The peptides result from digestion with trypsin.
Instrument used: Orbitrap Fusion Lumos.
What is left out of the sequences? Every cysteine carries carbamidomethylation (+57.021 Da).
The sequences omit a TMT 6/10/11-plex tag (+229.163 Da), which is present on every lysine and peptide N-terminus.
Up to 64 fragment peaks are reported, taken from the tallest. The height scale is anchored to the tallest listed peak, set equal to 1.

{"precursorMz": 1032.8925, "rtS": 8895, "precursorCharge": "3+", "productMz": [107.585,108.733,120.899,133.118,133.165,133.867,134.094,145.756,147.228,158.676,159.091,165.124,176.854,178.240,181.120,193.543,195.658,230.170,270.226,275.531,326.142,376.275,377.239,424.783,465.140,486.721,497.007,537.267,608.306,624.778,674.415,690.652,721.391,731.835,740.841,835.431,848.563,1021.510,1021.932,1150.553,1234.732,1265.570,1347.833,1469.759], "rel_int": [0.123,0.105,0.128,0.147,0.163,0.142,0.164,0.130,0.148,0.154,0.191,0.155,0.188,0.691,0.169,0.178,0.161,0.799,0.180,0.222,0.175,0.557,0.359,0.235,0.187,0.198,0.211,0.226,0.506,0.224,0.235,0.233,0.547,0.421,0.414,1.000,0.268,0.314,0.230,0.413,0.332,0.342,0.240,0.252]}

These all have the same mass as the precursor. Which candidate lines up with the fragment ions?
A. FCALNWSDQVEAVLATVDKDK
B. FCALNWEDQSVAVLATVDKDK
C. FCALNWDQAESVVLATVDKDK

Answer B: FCALNWEDQSVAVLATVDKDK. The matched b and y ions number 12 for A, 14 for B and 12 for C.

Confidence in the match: 0.99
Peak identities: Imm-W (159.091) | whole tag (230.170) | y(1) (376.275) | b(1) (377.239) | y(3)++ (424.783) | b(2) (537.267) | b(3) (608.306) | y(8)++ (674.415) | b(4) (721.391) | b(5) (835.431) | y(3) (848.563) | b(6) (1021.510) | b(7) (1150.553) | y(7) (1234.732) | b(8) (1265.570) | y(8) (1347.833)